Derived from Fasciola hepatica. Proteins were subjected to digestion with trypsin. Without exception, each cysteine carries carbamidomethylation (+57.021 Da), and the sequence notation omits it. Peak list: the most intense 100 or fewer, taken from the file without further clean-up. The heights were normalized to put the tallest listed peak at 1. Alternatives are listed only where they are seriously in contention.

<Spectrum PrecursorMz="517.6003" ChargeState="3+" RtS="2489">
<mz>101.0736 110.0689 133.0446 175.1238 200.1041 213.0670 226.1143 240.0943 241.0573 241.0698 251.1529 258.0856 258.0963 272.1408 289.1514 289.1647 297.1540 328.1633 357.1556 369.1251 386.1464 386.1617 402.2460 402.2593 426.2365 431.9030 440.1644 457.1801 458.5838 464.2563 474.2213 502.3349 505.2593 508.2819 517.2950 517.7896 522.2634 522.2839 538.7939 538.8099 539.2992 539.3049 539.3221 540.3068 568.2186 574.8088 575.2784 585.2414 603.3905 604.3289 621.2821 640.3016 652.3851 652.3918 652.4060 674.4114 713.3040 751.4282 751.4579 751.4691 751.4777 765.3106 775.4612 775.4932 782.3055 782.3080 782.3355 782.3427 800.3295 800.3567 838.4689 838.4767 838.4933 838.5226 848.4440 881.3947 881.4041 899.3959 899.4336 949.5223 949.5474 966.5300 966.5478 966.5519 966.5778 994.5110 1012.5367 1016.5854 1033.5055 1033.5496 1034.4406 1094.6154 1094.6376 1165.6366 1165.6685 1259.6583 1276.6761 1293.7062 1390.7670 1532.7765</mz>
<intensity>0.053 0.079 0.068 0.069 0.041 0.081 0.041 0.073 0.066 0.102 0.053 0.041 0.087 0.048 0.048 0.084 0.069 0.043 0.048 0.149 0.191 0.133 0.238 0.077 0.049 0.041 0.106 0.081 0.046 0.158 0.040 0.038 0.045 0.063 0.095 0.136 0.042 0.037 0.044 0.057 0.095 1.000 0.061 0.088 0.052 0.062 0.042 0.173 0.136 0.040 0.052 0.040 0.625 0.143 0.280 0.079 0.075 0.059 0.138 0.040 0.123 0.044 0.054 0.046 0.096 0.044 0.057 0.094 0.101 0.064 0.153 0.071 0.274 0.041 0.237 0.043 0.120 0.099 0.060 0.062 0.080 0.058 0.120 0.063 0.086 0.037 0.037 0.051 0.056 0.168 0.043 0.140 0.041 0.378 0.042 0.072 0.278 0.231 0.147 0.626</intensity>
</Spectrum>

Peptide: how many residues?
13 residues in total.

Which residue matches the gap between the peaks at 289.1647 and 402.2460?
The peaks are 113.0813 apart, matching leucine or isoleucine (L/I) with residue mass 113.0841.

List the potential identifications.
1. CPQAQQSVIHLNR (confident)

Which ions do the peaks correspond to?
imm H 110.0689, a1 133.0446, int QA 200.1041, b2 258.0856, y2-NH3 272.1408, y2 289.1647, int PQA 297.1540, int QAQ 328.1633, b3-NH3 369.1251, b3 386.1464, y3 402.2460, y11 3+ 431.9030, b4-NH3 440.1644, b4 457.1801, y12 3+ 464.2563, y4-NH3 522.2839, y9-H2O 2+ 538.7939, y9-NH3 2+ 539.2992, y4 539.3049, y4 13C 540.3068, b5-NH3 568.2186, y10-NH3 2+ 574.8088, b10 2+ 575.2784, b5 585.2414, int PQAQQS 640.3016, y5 652.3918, b6 713.3040, y6 751.4579, b7-H2O 782.3355, b7 800.3295, y7 838.4933, b8-H2O 881.3947, b8 899.3959, y8-NH3 949.5223, y8 966.5478, y9 1094.6154, y10 1165.6366, y11-NH3 1276.6761, y11 1293.7062, y12 1390.7670